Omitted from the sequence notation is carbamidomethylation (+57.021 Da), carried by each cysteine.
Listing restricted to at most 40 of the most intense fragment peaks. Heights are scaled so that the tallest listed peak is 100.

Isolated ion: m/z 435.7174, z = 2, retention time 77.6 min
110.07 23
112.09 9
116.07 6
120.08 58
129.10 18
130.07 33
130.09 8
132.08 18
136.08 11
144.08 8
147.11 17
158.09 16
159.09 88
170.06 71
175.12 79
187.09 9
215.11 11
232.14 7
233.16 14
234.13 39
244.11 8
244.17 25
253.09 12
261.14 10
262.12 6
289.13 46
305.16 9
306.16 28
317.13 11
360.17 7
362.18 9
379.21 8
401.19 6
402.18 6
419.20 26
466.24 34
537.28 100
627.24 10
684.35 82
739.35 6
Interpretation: WFASFGR
Assignment confidence: almost certain, 99%
Calculated monoisotopic mass: 869.4184 Da | Precursor mass error: +2.1 ppm | Bonds covered: 6 of 6 | Protein: NADH dehydrogenase [ubiquinone] flavoprotein 1, mitochondrial (A0A8R2DNF3) | Location: 273-279 | Measured neutral mass: 869.420 Da | Order taken from the database: none
Marked peaks: 175.12 = y1 +R; 232.14 = y2 +G; 379.21 = y3 +F; 466.24 = y4 +S; 537.28 = y5 +A; 684.35 = y6 +F; 158.09 = y1-17; 215.11 = y2-17; 362.18 = y3-17; 306.16 = a2; 112.09 = Imm-R-17; 120.08 = Imm-F; 159.09 = Imm-W

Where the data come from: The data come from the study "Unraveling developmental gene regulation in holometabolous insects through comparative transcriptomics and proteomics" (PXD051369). Species sampled: Bombyx mori. Sample conditions: material: whole animal; time: pupa, day 3 post-pupation; stage: pupa. Digest: trypsin. The measurements used Orbitrap Exploris 480 as the mass spectrometer and HCD for fragmentation.